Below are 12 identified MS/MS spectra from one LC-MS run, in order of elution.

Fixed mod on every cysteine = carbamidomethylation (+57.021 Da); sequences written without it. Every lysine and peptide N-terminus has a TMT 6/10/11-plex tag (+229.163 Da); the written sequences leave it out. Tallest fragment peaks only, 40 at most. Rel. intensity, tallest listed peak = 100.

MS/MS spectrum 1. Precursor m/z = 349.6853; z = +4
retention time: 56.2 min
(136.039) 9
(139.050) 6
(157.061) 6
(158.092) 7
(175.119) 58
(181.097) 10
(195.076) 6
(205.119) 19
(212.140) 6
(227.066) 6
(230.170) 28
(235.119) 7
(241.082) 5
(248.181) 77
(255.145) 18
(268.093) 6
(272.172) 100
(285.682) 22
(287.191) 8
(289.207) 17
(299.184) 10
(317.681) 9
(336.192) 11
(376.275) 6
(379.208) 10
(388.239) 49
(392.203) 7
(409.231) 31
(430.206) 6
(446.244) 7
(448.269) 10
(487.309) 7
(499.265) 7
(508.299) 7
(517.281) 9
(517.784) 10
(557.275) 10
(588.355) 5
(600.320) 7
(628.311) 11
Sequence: NEQESAVHPR
Confidence in the match: 0.90
Mods: only the fixed ones; Chemical formula: C55[13C]4H95N18[15N]O20; Precursor mass error: +1.1 ppm; Source protein: Drebrin-like protein (DBNL, Q9UJU6); Taxon: Homo sapiens; Observed mass: 1394.712 Da
Ions assigned:
(136.039) 9 n/a
(139.050) 6 n/a
(157.061) 6 n/a
(158.092) 7 y1-17
(175.119) 58 y1
(181.097) 10 n/a
(195.076) 6 n/a
(205.119) 19 y3(2+)
(212.140) 6 n/a
(227.066) 6 n/a
(230.170) 28 cleaved tag
(235.119) 7 n/a
(241.082) 5 n/a
(248.181) 77 n/a
(255.145) 18 y2-17
(268.093) 6 n/a
(272.172) 100 y2
(285.682) 22 n/a
(287.191) 8 n/a
(289.207) 17 n/a
(299.184) 10 n/a
(317.681) 9 n/a
(336.192) 11 n/a
(376.275) 6 n/a
(379.208) 10 n/a
(388.239) 49 n/a
(392.203) 7 y3-17
(409.231) 31 y3
(430.206) 6 n/a
(446.244) 7 n/a
(448.269) 10 n/a
(487.309) 7 n/a
(499.265) 7 n/a
(508.299) 7 y4
(517.281) 9 n/a
(517.784) 10 n/a
(557.275) 10 n/a
(588.355) 5 n/a
(600.320) 7 n/a
(628.311) 11 n/a

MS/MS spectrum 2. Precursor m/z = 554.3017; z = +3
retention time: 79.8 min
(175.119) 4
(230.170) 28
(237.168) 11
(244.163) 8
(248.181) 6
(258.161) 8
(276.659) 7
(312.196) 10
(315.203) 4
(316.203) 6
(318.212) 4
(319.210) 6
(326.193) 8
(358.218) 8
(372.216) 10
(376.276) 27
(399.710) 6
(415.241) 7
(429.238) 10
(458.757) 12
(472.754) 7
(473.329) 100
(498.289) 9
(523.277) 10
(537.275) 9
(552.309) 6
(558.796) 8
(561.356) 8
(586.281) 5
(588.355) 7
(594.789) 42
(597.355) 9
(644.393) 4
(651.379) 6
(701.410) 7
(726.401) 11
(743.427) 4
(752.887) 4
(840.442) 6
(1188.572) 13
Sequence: REVENSEDPK
Confidence in the match: 0.99
Mods: only the fixed ones; Chemical formula: C64[13C]8H119N17[15N]2O25; Precursor mass error: -0.1 ppm; Source protein: Vinculin (VCL, P18206); Taxon: Homo sapiens; Observed mass: 1659.883 Da
Ions assigned:
(175.119) 4 n/a
(230.170) 28 cleaved tag
(237.168) 11 y2(2+)
(244.163) 8 n/a
(248.181) 6 n/a
(258.161) 8 b2(2+)
(276.659) 7 n/a
(312.196) 10 n/a
(315.203) 4 n/a
(316.203) 6 n/a
(318.212) 4 n/a
(319.210) 6 n/a
(326.193) 8 n/a
(358.218) 8 n/a
(372.216) 10 b4(2+)
(376.276) 27 y1
(399.710) 6 n/a
(415.241) 7 n/a
(429.238) 10 b5(2+)
(458.757) 12 n/a
(472.754) 7 b6(2+)
(473.329) 100 y2
(498.289) 9 b2-17
(523.277) 10 n/a
(537.275) 9 b7(2+)
(552.309) 6 n/a
(558.796) 8 n/a
(561.356) 8 n/a
(586.281) 5 b8-17(2+)
(588.355) 7 y3
(594.789) 42 b8(2+)
(597.355) 9 b3-17
(644.393) 4 n/a
(651.379) 6 n/a
(701.410) 7 n/a
(726.401) 11 b4-17
(743.427) 4 b4
(752.887) 4 n/a
(840.442) 6 b5-17
(1188.572) 13 b8

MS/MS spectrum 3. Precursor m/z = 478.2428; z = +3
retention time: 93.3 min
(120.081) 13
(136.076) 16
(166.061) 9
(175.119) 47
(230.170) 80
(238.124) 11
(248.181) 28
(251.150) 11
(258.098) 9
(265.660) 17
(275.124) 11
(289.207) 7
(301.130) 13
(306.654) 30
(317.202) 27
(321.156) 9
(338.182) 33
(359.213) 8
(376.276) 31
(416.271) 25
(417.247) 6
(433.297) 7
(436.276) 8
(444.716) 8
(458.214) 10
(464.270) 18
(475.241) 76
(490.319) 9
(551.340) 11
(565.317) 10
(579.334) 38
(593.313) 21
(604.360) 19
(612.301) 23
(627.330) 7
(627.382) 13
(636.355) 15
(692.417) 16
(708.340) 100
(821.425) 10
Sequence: SFEDIHHYR
Confidence in the match: 0.99
Mods: only the fixed ones; Chemical formula: C62[13C]4H94N17[15N]O18; Precursor mass error: -2.3 ppm; Source protein: GTPase KRas (KRAS, P01116); Taxon: Homo sapiens; Observed mass: 1431.707 Da
Ions assigned:
(120.081) 13 Imm-F
(136.076) 16 Imm-Y
(166.061) 9 n/a
(175.119) 47 y1
(230.170) 80 cleaved tag
(238.124) 11 y3(2+)
(248.181) 28 n/a
(251.150) 11 internal-IH
(258.098) 9 n/a
(265.660) 17 n/a
(275.124) 11 internal-HH
(289.207) 7 a1
(301.130) 13 internal-HY
(306.654) 30 y4(2+)
(317.202) 27 b1
(321.156) 9 y2-17
(338.182) 33 y2
(359.213) 8 n/a
(376.276) 31 n/a
(416.271) 25 n/a
(417.247) 6 n/a
(433.297) 7 n/a
(436.276) 8 a2
(444.716) 8 n/a
(458.214) 10 y3-17
(464.270) 18 b2
(475.241) 76 y3
(490.319) 9 n/a
(551.340) 11 n/a
(565.317) 10 a3
(579.334) 38 n/a
(593.313) 21 b3
(604.360) 19 n/a
(612.301) 23 y4
(627.330) 7 n/a
(627.382) 13 n/a
(636.355) 15 n/a
(692.417) 16 n/a
(708.340) 100 b4
(821.425) 10 b5

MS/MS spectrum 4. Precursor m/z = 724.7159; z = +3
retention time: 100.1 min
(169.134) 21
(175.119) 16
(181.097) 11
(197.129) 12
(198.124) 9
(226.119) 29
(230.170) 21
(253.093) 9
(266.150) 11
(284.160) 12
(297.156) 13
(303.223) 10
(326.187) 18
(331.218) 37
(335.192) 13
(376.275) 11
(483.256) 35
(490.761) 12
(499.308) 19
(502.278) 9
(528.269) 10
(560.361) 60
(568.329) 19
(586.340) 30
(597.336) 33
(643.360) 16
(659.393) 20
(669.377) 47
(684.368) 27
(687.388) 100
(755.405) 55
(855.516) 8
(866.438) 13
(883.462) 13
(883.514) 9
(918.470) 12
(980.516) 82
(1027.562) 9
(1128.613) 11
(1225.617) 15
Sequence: TPASTPVSGTPQASPM[Oxidation]IER
Confidence in the match: 0.90
Mods: oxidation on M16; Chemical formula: C89[13C]4H155N24[15N]O32S; Precursor mass error: +7.5 ppm; Source protein: BAR/IMD domain-containing adapter protein 2-like 1 (BAIAP2L1, Q9UHR4); Taxon: Homo sapiens; Observed mass: 2171.126 Da
Ions assigned:
(169.134) 21 n/a
(175.119) 16 y1
(181.097) 11 n/a
(197.129) 12 n/a
(198.124) 9 n/a
(226.119) 29 n/a
(230.170) 21 cleaved tag
(253.093) 9 n/a
(266.150) 11 internal-PVS-18
(284.160) 12 internal-PVS
(297.156) 13 internal-PQA
(303.223) 10 a1
(326.187) 18 n/a
(331.218) 37 b1
(335.192) 13 n/a
(376.275) 11 n/a
(483.256) 35 n/a
(490.761) 12 n/a
(499.308) 19 b3
(502.278) 9 n/a
(528.269) 10 n/a
(560.361) 60 n/a
(568.329) 19 b4-18
(586.340) 30 b4
(597.336) 33 y5-64
(643.360) 16 n/a
(659.393) 20 a5
(669.377) 47 b5-18
(684.368) 27 y6-64
(687.388) 100 b5
(755.405) 55 y7-64
(855.516) 8 a7
(866.438) 13 n/a
(883.462) 13 y8-64
(883.514) 9 b7
(918.470) 12 n/a
(980.516) 82 y9-64
(1027.562) 9 b9
(1128.613) 11 b10
(1225.617) 15 y12-64

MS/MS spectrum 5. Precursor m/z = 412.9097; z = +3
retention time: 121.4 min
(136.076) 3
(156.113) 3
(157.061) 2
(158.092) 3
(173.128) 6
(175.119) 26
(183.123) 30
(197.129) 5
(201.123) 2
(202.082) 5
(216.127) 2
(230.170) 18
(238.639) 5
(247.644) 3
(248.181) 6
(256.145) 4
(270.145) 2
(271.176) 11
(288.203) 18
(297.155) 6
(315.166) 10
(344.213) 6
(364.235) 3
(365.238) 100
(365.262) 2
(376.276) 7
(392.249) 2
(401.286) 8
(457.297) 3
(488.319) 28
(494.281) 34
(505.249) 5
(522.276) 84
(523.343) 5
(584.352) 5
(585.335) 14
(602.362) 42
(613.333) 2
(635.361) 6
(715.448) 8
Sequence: YEINSLIR
Confidence in the match: 0.99
Mods: only the fixed ones; Chemical formula: C53[13C]4H94N13[15N]O16; Precursor mass error: -0.3 ppm; Source protein: Versican core protein (VCAN, P13611); Taxon: Homo sapiens; Observed mass: 1235.707 Da
Ions assigned:
(136.076) 3 Imm-Y
(156.113) 3 n/a
(157.061) 2 n/a
(158.092) 3 y1-17
(173.128) 6 internal-SL-28
(175.119) 26 y1
(183.123) 30 n/a
(197.129) 5 n/a
(201.123) 2 internal-SL
(202.082) 5 internal-NS
(216.127) 2 n/a
(230.170) 18 cleaved tag
(238.639) 5 n/a
(247.644) 3 n/a
(248.181) 6 n/a
(256.145) 4 n/a
(270.145) 2 n/a
(271.176) 11 y2-17
(288.203) 18 y2
(297.155) 6 internal-INS-18
(315.166) 10 internal-INS
(344.213) 6 n/a
(364.235) 3 n/a
(365.238) 100 a1
(365.262) 2 n/a
(376.276) 7 n/a
(392.249) 2 n/a
(401.286) 8 y3
(457.297) 3 n/a
(488.319) 28 y4
(494.281) 34 a2
(505.249) 5 n/a
(522.276) 84 b2
(523.343) 5 n/a
(584.352) 5 y5-18
(585.335) 14 y5-17
(602.362) 42 y5
(613.333) 2 n/a
(635.361) 6 b3
(715.448) 8 y6

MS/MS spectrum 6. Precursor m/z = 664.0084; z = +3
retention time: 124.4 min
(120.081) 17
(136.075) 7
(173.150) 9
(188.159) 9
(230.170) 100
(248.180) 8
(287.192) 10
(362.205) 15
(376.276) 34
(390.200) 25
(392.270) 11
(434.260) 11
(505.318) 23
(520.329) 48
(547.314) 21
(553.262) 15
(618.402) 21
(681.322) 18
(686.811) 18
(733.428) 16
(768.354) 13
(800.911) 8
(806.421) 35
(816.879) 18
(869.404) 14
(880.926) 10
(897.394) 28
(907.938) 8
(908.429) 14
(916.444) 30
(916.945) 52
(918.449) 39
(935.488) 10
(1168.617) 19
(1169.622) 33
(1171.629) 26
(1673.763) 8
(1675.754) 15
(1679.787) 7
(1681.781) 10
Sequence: CYQSEFGRDLEK
Confidence in the match: 0.99
Mods: only the fixed ones; Chemical formula: C81[13C]8H138N20[15N]2O27S; Precursor mass error: +0.1 ppm; Source protein: Annexin A7 (ANXA7, P20073); Taxon: Homo sapiens; Observed mass: 1989.003 Da
Ions assigned:
(120.081) 17 Imm-F
(136.075) 7 Imm-Y
(173.150) 9 n/a
(188.159) 9 n/a
(230.170) 100 cleaved tag
(248.180) 8 n/a
(287.192) 10 n/a
(362.205) 15 a1
(376.276) 34 y1
(390.200) 25 b1
(392.270) 11 n/a
(434.260) 11 n/a
(505.318) 23 y2
(520.329) 48 n/a
(547.314) 21 y7(2+)
(553.262) 15 b2
(618.402) 21 y3
(681.322) 18 b3
(686.811) 18 b9(2+)
(733.428) 16 y4
(768.354) 13 b4
(800.911) 8 y11(2+)
(806.421) 35 n/a
(816.879) 18 n/a
(869.404) 14 a5
(880.926) 10 n/a
(897.394) 28 b5
(907.938) 8 n/a
(908.429) 14 n/a
(916.444) 30 n/a
(916.945) 52 n/a
(918.449) 39 n/a
(935.488) 10 n/a
(1168.617) 19 n/a
(1169.622) 33 n/a
(1171.629) 26 n/a
(1673.763) 8 n/a
(1675.754) 15 n/a
(1679.787) 7 n/a
(1681.781) 10 n/a

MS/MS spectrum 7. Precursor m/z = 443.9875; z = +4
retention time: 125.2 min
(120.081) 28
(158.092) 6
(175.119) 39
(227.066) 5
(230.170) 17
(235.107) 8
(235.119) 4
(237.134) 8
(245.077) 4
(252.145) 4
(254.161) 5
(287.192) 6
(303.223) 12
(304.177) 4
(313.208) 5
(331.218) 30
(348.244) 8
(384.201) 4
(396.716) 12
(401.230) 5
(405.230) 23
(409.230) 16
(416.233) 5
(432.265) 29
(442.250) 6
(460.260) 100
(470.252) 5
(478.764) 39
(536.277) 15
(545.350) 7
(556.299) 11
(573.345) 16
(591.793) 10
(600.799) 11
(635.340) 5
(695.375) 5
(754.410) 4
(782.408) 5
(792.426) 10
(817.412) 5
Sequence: TEIEDFPRFPHR
Confidence in the match: 0.99
Mods: only the fixed ones; Chemical formula: C78[13C]4H122N21[15N]O22; Precursor mass error: +0.0 ppm; Source protein: Beta-hexosaminidase subunit alpha (HEXA, P06865); Taxon: Homo sapiens; Observed mass: 1771.921 Da
Ions assigned:
(120.081) 28 Imm-F
(158.092) 6 y1-17
(175.119) 39 y1
(227.066) 5 internal-ED-18
(230.170) 17 cleaved tag
(235.107) 8 n/a
(235.119) 4 internal-PH
(237.134) 8 n/a
(245.077) 4 internal-ED
(252.145) 4 n/a
(254.161) 5 internal-PR
(287.192) 6 n/a
(303.223) 12 a1
(304.177) 4 internal-RF
(313.208) 5 n/a
(331.218) 30 b1
(348.244) 8 n/a
(384.201) 4 n/a
(396.716) 12 y6-17(2+)
(401.230) 5 internal-FPR
(405.230) 23 y6(2+)
(409.230) 16 y3
(416.233) 5 n/a
(432.265) 29 a2
(442.250) 6 b2-18
(460.260) 100 b2
(470.252) 5 y7-17(2+)
(478.764) 39 y7(2+)
(536.277) 15 y8(2+)
(545.350) 7 a3
(556.299) 11 y4
(573.345) 16 b3
(591.793) 10 y9-18(2+)
(600.799) 11 y9(2+)
(635.340) 5 internal-PRFPH
(695.375) 5 y5-17
(754.410) 4 n/a
(782.408) 5 n/a
(792.426) 10 y6-17
(817.412) 5 b5

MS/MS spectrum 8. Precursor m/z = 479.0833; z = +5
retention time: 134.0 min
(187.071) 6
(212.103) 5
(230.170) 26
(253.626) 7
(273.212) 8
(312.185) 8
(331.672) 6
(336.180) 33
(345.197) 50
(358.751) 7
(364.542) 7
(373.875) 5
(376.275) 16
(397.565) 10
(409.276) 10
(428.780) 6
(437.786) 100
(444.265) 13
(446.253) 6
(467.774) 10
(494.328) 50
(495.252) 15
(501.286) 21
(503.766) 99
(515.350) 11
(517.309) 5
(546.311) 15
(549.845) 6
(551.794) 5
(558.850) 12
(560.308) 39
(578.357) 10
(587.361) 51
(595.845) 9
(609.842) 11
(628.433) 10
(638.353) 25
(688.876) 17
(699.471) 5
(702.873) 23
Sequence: DVGPHRDLVGELGTALRK
Confidence in the match: 0.99
Mods: only the fixed ones; Chemical formula: C99[13C]8H181N29[15N]2O30; Precursor mass error: +0.1 ppm; Source protein: Tissue alpha-L-fucosidase (FUCA1, P04066); Taxon: Homo sapiens; Observed mass: 2390.380 Da
Ions assigned:
(187.071) 6 internal-GE
(212.103) 5 n/a
(230.170) 26 cleaved tag
(253.626) 7 n/a
(273.212) 8 n/a
(312.185) 8 n/a
(331.672) 6 n/a
(336.180) 33 b7(3+)
(345.197) 50 b1
(358.751) 7 y4(2+)
(364.542) 7 n/a
(373.875) 5 b8(3+)
(376.275) 16 y1
(397.565) 10 n/a
(409.276) 10 y5(2+)
(428.780) 6 y6-18(2+)
(437.786) 100 y6(2+)
(444.265) 13 b2
(446.253) 6 b6(2+)
(467.774) 10 n/a
(494.328) 50 y7(2+)
(495.252) 15 b7-17(2+)
(501.286) 21 b3
(503.766) 99 b7(2+)
(515.350) 11 y2-17
(517.309) 5 n/a
(546.311) 15 n/a
(549.845) 6 y8-18(2+)
(551.794) 5 b8-17(2+)
(558.850) 12 y8(2+)
(560.308) 39 b8(2+)
(578.357) 10 y9-18(2+)
(587.361) 51 y9(2+)
(595.845) 9 n/a
(609.842) 11 b9(2+)
(628.433) 10 y3-17
(638.353) 25 b10(2+)
(688.876) 17 n/a
(699.471) 5 y4-17
(702.873) 23 b11(2+)

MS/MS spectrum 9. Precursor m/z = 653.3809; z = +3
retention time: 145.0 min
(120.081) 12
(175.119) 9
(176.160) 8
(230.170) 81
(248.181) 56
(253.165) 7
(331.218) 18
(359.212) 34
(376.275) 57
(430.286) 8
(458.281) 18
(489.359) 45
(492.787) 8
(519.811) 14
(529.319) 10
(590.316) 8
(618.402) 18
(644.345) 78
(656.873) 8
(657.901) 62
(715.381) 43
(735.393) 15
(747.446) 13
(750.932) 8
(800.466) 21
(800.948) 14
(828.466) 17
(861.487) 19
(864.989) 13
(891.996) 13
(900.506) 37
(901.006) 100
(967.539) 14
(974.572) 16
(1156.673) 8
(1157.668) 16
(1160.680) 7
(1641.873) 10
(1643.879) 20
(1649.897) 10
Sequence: EVADAIRLNEELK
Confidence in the match: 0.99
Mods: only the fixed ones; Chemical formula: C80[13C]8H150N20[15N]2O27; Precursor mass error: -2.1 ppm; Source protein: 45 kDa calcium-binding protein (SDF4, Q9BRK5); Taxon: Homo sapiens; Observed mass: 1957.121 Da
Ions assigned:
(120.081) 12 n/a
(175.119) 9 n/a
(176.160) 8 n/a
(230.170) 81 cleaved tag
(248.181) 56 n/a
(253.165) 7 n/a
(331.218) 18 a1
(359.212) 34 b1
(376.275) 57 y1
(430.286) 8 a2
(458.281) 18 b2
(489.359) 45 y2
(492.787) 8 b7(2+)
(519.811) 14 n/a
(529.319) 10 b3
(590.316) 8 n/a
(618.402) 18 y3
(644.345) 78 b4
(656.873) 8 n/a
(657.901) 62 y9(2+)
(715.381) 43 b5
(735.393) 15 b11(2+)
(747.446) 13 y4
(750.932) 8 y11(2+)
(800.466) 21 y12(2+)
(800.948) 14 n/a
(828.466) 17 b6
(861.487) 19 y5
(864.989) 13 n/a
(891.996) 13 n/a
(900.506) 37 n/a
(901.006) 100 n/a
(967.539) 14 b7-17
(974.572) 16 y6
(1156.673) 8 n/a
(1157.668) 16 n/a
(1160.680) 7 n/a
(1641.873) 10 n/a
(1643.879) 20 n/a
(1649.897) 10 n/a

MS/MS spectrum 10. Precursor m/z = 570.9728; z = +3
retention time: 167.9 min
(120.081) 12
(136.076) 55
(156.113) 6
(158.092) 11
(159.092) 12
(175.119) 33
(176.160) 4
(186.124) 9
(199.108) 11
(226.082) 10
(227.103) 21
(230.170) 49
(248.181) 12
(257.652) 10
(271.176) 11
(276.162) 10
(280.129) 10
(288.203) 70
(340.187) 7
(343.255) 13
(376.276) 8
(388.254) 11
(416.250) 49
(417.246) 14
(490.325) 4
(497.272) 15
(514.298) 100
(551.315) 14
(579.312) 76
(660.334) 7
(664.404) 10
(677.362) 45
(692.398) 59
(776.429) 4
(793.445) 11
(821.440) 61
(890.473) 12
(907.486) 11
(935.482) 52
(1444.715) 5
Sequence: WYLENVYPELR
Confidence in the match: 0.99
Mods: only the fixed ones; Chemical formula: C79[13C]4H120N17[15N]O21; Precursor mass error: -0.8 ppm; Source protein: Polypeptide N-acetylgalactosaminyltransferase 2 (GALNT2, Q10471); Taxon: Homo sapiens; Observed mass: 1709.897 Da
Ions assigned:
(120.081) 12 n/a
(136.076) 55 Imm-Y
(156.113) 6 n/a
(158.092) 11 y1-17
(159.092) 12 Imm-W
(175.119) 33 y1
(176.160) 4 n/a
(186.124) 9 n/a
(199.108) 11 internal-PE-28
(226.082) 10 n/a
(227.103) 21 internal-PE
(230.170) 49 cleaved tag
(248.181) 12 n/a
(257.652) 10 y4(2+)
(271.176) 11 y2-17
(276.162) 10 n/a
(280.129) 10 n/a
(288.203) 70 y2
(340.187) 7 internal-PEL
(343.255) 13 n/a
(376.276) 8 n/a
(388.254) 11 a1
(416.250) 49 b1
(417.246) 14 y3
(490.325) 4 n/a
(497.272) 15 y4-17
(514.298) 100 y4
(551.315) 14 a2
(579.312) 76 b2
(660.334) 7 y5-17
(664.404) 10 a3
(677.362) 45 y5
(692.398) 59 b3
(776.429) 4 y6
(793.445) 11 a4
(821.440) 61 b4
(890.473) 12 y7
(907.486) 11 a5
(935.482) 52 b5
(1444.715) 5 n/a

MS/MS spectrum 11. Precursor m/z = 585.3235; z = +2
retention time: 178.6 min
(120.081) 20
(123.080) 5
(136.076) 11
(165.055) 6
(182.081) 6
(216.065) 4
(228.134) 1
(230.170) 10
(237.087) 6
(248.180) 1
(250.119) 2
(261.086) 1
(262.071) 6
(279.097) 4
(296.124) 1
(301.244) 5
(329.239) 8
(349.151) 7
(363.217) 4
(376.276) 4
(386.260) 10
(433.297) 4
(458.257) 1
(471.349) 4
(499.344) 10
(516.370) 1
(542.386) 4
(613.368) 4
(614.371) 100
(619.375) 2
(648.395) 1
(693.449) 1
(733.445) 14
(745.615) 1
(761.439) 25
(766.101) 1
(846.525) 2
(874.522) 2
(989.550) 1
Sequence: VGIDFLNY
Confidence in the match: 0.99
Mods: only the fixed ones; Chemical formula: C53[13C]4H85N10[15N]O15; Precursor mass error: -0.6 ppm; Source protein: Heat shock 70 kDa protein 12A (HSPA12A, O43301); Taxon: Homo sapiens; Observed mass: 1168.632 Da
Ions assigned:
(120.081) 20 Imm-F
(123.080) 5 n/a
(136.076) 11 Imm-Y
(165.055) 6 n/a
(182.081) 6 y1
(216.065) 4 n/a
(228.134) 1 internal-LN
(230.170) 10 cleaved tag
(237.087) 6 n/a
(248.180) 1 n/a
(250.119) 2 n/a
(261.086) 1 n/a
(262.071) 6 n/a
(279.097) 4 y2-17
(296.124) 1 y2
(301.244) 5 a1
(329.239) 8 b1
(349.151) 7 n/a
(363.217) 4 n/a
(376.276) 4 n/a
(386.260) 10 b2
(433.297) 4 n/a
(458.257) 1 n/a
(471.349) 4 a3
(499.344) 10 b3
(516.370) 1 n/a
(542.386) 4 n/a
(613.368) 4 n/a
(614.371) 100 b4
(619.375) 2 n/a
(648.395) 1 n/a
(693.449) 1 n/a
(733.445) 14 a5
(745.615) 1 n/a
(761.439) 25 b5
(766.101) 1 n/a
(846.525) 2 a6
(874.522) 2 b6
(989.550) 1 n/a

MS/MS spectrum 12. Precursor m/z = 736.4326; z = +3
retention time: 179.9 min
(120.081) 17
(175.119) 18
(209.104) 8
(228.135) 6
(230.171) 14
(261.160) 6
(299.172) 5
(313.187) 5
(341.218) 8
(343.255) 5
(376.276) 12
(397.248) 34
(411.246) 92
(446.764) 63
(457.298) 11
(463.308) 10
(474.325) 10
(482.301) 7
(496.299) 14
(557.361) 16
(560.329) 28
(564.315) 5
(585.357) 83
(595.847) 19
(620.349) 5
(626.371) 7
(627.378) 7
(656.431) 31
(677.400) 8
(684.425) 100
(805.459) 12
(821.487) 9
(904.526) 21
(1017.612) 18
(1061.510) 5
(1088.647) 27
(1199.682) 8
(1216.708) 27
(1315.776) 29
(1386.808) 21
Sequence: IGGQVHAVQALVQLFLER
Confidence in the match: 0.99
Mods: only the fixed ones; Chemical formula: C98[13C]4H168N27[15N]O26; Precursor mass error: -1.3 ppm; Source protein: Wings apart-like protein homolog (WAPL, Q7Z5K2); Taxon: Homo sapiens; Observed mass: 2206.276 Da
Ions assigned:
(120.081) 17 Imm-F
(175.119) 18 y1
(209.104) 8 internal-HA
(228.135) 6 internal-QV
(230.171) 14 cleaved tag
(261.160) 6 internal-LF
(299.172) 5 internal-AVQ
(313.187) 5 internal-QAL
(341.218) 8 internal-LVQ
(343.255) 5 b1
(376.276) 12 n/a
(397.248) 34 n/a
(411.246) 92 b6(2+)
(446.764) 63 b7(2+)
(457.298) 11 b3
(463.308) 10 n/a
(474.325) 10 n/a
(482.301) 7 n/a
(496.299) 14 b8(2+)
(557.361) 16 a4
(560.329) 28 b9(2+)
(564.315) 5 y4
(585.357) 83 b4
(595.847) 19 b10(2+)
(620.349) 5 n/a
(626.371) 7 n/a
(627.378) 7 n/a
(656.431) 31 a5
(677.400) 8 y5
(684.425) 100 b5
(805.459) 12 y6
(821.487) 9 b6
(904.526) 21 y7
(1017.612) 18 y8
(1061.510) 5 n/a
(1088.647) 27 y9
(1199.682) 8 y10-17
(1216.708) 27 y10
(1315.776) 29 y11
(1386.808) 21 y12

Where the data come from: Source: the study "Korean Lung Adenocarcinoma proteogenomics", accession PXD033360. Sample species: Homo sapiens. Sample conditions: material: lung tissue; clinical group: never-smoker lung adenocarcinoma without EGFR or ALK alteration; extract: tryptic peptides, high-pH reversed-phase fraction, global proteome; fraction: 8. Digestion protease: trypsin. Instrument and fragmentation method: Q Exactive, HCD.